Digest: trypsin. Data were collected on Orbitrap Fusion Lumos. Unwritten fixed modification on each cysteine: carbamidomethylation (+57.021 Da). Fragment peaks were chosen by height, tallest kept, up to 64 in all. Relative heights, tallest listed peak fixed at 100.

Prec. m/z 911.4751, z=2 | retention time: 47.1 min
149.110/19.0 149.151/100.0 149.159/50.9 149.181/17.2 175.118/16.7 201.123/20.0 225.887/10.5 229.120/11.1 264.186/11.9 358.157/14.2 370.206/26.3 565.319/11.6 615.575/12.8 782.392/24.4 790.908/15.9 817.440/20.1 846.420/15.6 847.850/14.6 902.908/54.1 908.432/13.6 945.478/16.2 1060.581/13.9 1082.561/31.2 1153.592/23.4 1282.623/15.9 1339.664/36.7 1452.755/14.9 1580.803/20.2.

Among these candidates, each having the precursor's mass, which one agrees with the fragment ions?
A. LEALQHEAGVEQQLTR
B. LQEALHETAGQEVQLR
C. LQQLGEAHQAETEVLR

Final answer: C, LQQLGEAHQAETEVLR. Matched b and y ions: 1 for A, 3 for B and 10 for C.

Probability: 0.99
Fragment matches: y(1) = 175.118 | int EV-CO = 201.123 | int EV = 229.120 | b(3) = 370.206 | y(14)-NH3 2+ = 782.392 | y(14) 2+ = 790.908 | y(7) = 817.440 | y(15)-NH3 2+ = 846.420 | y(9) = 1082.561 | y(10) = 1153.592 | y(11) = 1282.623 | y(12) = 1339.664 | y(13) = 1452.755 | y(14) = 1580.803